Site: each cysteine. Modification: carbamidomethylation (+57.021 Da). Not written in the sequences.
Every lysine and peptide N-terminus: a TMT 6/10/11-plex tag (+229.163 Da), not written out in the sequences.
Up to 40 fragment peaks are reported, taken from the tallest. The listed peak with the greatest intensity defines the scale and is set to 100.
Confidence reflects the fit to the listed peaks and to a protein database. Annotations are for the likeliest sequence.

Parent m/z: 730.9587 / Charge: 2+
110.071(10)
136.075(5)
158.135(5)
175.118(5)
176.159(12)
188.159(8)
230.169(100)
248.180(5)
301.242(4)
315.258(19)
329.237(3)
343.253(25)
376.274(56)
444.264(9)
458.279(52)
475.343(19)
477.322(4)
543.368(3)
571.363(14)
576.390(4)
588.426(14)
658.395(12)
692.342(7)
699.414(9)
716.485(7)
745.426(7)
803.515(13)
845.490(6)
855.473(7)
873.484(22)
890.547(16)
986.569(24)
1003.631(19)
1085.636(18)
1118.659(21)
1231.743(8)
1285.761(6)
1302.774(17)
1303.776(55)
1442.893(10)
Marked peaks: y1 +K (376.27) | y2 +V (475.34) | y3 +L (588.43) | y4 +Q (716.49) | y5 +S (803.52) | y6 +S (890.55) | y7 +L (1003.63) | y8 +D (1118.66) | b1 +I (343.25) | b2 +D (458.28) | b3 +L (571.36) | b4 +S (658.40) | b5 +S (745.43) | b6 +Q (873.48) | b7 +L (986.57) | b8 +V (1085.64) | b6-H2O (855.47) | a1 (315.26) | a3 (543.37) | a6 (845.49) | intact tag (230.17)
Rank 1: IDLSSQLVK
Certainty: 99%
Modifications: only the fixed ones; Monoisotopic mass: 1459.9016 Da; Precursor error: +0.9 ppm; Matched intensity: 72%; Backbone bonds with an ion: 8 of 8; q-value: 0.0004; Protein: Dolichyl-diphosphooligosaccharide--protein glycosyltransferase subunit 1 (NEMVEDRAFT_v1g241029, A7RVR9); Location: 39-47; Taxon: Nematostella vectensis

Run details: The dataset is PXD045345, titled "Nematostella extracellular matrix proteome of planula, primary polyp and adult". The sample was obtained from Nematostella vectensis. Experimental condition: material: decellularized mesoglea (extracellular matrix). Digestion of the proteins employed trypsin. Tandem mass spectra were obtained on Q Exactive.